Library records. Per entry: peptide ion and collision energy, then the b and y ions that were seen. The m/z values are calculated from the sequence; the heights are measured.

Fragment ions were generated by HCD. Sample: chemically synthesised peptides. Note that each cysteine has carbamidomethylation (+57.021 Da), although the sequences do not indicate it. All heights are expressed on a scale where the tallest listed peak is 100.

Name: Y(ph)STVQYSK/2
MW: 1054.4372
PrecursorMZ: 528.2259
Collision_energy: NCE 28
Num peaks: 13
147.113 17 y1
234.145 40 y2
312.671 7 y5 2+
331.069 28 b2
363.195 3 y6 2+
397.208 63 y3
432.117 30 b3
525.267 79 y4
531.185 5 b4
624.335 61 y5
659.244 2 b5
725.383 100 y6
812.415 42 y7

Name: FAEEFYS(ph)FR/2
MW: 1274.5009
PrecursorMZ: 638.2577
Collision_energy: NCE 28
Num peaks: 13
175.119 18 y1
219.113 100 b2
322.187 24 y2
348.155 33 b3
400.162 6 y5 2+
477.198 21 b4
489.186 22 y3
624.266 8 b5
652.249 16 y4
799.317 41 y5
928.360 27 y6
1057.403 35 y7
1128.440 31 y8

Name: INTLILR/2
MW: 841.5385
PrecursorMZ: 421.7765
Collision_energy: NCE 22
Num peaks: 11
175.119 5 y1
228.134 39 b2
288.203 11 y2
308.213 1 y5 2+
329.182 12 b3
365.235 1 y6 2+
401.287 35 y3
442.266 2 b4
514.371 28 y4
615.419 100 y5
729.462 57 y6

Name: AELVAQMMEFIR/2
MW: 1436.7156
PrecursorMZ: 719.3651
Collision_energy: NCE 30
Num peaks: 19
175.119 8 y1
201.087 48 b2
288.203 3 y2
314.171 58 b3
413.239 12 b4
435.271 7 y3
477.730 1 y7 2+
484.277 4 b5
513.249 2 y8 2+
564.314 9 y4
612.335 3 b6
619.325 2 y10 2+
695.354 21 y5
743.376 2 b7
826.395 32 y6
954.454 42 y7
1025.491 100 y8
1124.559 32 y9
1237.643 9 y10

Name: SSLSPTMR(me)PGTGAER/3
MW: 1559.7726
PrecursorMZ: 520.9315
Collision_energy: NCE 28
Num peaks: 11
175.071 7 b2
175.119 2 y1
288.155 4 b3
375.187 6 b4
494.753 3 y9 2+
545.277 8 y10 2+
593.803 100 y11 2+
637.320 74 y12 2+
687.342 2 y7
693.862 31 y13 2+
737.378 3 y14 2+

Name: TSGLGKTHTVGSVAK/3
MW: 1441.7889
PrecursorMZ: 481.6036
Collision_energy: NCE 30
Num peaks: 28
147.113 20 y1
189.087 34 b2
218.150 18 y2
246.108 13 b3
317.218 3 y3
331.198 9 y7 2+
359.193 3 b4
391.711 4 b8 2+
399.727 3 y8 2+
404.250 2 y4
450.251 6 y9 2+
461.272 28 y5
514.298 5 y10 2+
520.280 2 b11 2+
542.809 51 y11 2+
544.309 2 b6
560.340 16 y6
563.796 7 b12 2+
599.351 18 y12 2+
613.330 2 b13 2+
627.862 100 y13 2+
648.849 1 b14 2+
661.388 21 y7
671.378 49 y14 2+
782.416 3 b8
798.447 13 y8
899.495 15 y9
1084.611 2 y11

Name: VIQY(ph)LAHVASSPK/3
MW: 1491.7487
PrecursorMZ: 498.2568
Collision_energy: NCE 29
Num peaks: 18
147.113 16 y1
213.160 29 b2
244.166 33 y2
331.198 8 y3
341.218 2 b3
363.201 7 y7 2+
398.719 7 y8 2+
418.230 8 y4
455.261 7 y9 2+
489.267 40 y5
576.776 66 y10 2+
588.335 24 y6
640.805 100 y11 2+
697.347 45 y12 2+
725.394 22 y7
796.431 16 y8
909.515 11 y9
1152.545 8 y10

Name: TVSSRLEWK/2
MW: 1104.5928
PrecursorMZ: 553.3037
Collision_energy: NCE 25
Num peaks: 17
147.113 29 y1
201.123 49 b2
288.155 3 b3
333.192 94 y2
409.730 1 y6 2+
453.246 24 y7 2+
462.235 2 y3
480.251 3 b8 2+
502.780 10 y8 2+
531.289 20 b5
575.319 2 y4
644.373 4 b6
731.420 1 y5
773.415 100 b7
818.452 6 y6
905.484 94 y7
959.495 34 b8

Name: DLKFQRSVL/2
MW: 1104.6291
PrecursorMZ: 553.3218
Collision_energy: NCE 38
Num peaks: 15
132.102 8 y1
229.118 4 b2
231.170 1 y2
357.213 8 b3
394.724 2 b6 2+
438.240 2 b7 2+
439.266 21 y7 2+
474.303 8 y4
495.808 2 y8 2+
504.282 3 b4
602.362 29 y5
632.340 4 b5
749.430 100 y6
788.441 1 b6
877.525 31 y7

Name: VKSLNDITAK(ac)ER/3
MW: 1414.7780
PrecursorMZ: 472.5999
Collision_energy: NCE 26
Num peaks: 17
175.119 3 y1
228.171 4 b2
237.637 1 y3 2+
273.156 4 y4 2+
304.162 7 y2
323.680 10 y5 2+
329.182 12 b6 2+
380.222 1 y6 2+
436.248 4 b8 2+
474.267 22 y3
542.330 1 b5
545.304 39 y4
646.352 100 y5
657.357 52 b6
658.862 2 y11 2+
759.436 3 y6
770.441 7 b7

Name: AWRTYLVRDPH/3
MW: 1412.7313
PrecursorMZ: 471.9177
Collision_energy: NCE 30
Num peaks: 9
156.077 18 y1
253.130 32 y2
258.124 1 b2
523.798 5 b8 2+
581.312 100 b9 2+
623.326 1 y5
629.838 4 b10 2+
678.336 1 b5
791.420 2 b6